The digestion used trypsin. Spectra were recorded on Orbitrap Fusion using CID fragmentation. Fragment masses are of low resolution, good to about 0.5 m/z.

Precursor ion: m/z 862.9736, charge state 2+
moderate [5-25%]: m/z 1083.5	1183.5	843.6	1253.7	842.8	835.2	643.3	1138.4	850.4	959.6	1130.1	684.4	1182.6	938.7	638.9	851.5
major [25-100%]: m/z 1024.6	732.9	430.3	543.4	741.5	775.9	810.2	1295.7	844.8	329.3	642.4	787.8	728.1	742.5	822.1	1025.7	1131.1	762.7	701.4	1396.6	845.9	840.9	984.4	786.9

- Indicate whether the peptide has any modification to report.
  Nope.

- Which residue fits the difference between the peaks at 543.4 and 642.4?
  A difference of 99.0 is observed; it matches valine (V), residue mass 99.1.

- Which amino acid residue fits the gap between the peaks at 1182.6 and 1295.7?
  The gap is 113.1, which matches leucine or isoleucine (L/I), residue mass 113.1.

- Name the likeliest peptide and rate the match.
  {"SSSPLDNPSVVVLTPGR": "99%"}

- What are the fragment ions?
  - 329.3: y3
- 430.3: y4
- 543.4: y5
- 642.4: y6
- 741.5: y7
- 1024.6: y10
- 1253.7: y12
- 775.9: y15++
- 701.4: b7
- 984.4: b10
- 1083.5: b11
- 1182.6: b12
- 1295.7: b13
- 684.4: b7-NH3
- 643.3: y6 isotope
- 1025.7: y10 isotope

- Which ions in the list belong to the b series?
  b7, b10, b11, b12 and b13.

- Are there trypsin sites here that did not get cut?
  The peptide contains none.

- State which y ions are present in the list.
  y3, y4, y5, y6, y7, y10, y12 and y15.